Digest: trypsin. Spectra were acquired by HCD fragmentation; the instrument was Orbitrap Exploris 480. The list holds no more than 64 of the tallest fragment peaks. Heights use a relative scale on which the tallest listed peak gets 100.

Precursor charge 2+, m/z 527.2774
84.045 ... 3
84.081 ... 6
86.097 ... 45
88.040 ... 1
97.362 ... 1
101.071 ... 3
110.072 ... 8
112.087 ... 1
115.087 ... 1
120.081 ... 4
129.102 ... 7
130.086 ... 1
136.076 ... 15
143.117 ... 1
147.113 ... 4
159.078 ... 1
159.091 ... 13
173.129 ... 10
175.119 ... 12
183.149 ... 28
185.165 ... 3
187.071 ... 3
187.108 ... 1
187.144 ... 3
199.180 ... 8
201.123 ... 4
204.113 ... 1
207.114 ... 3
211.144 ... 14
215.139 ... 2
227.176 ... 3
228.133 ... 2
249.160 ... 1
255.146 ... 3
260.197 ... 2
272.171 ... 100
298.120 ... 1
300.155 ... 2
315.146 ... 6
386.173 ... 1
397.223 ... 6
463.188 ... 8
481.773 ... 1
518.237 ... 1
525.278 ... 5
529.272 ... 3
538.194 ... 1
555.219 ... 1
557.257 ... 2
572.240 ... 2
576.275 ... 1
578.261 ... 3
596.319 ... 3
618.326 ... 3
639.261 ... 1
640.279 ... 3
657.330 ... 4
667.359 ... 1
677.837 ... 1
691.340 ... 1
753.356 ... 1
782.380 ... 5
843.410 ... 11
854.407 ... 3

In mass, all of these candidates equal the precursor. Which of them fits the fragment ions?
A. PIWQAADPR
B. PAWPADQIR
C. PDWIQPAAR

Option: A; peptide: PIWQAADPR. b and y ions with a match: 11 for A, 1 for B and 1 for C.

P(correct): 99%
Ions assigned: 175.119 y1, 272.171 y2, 529.272 y5, 657.330 y6, 843.410 y7, 211.144 b2, 397.223 b3, 525.278 b4, 596.319 b5, 667.359 b6, 782.380 b7, 255.146 y2-NH3, 183.149 a2, 159.078 int AD-CO, 187.071 int AD, 315.146 int WQ, 84.045 Q-NH3 immonium, 86.097 L/I immonium, 88.040 D immonium, 101.071 Q immonium, 112.087 R-NH3 immonium, 159.091 W immonium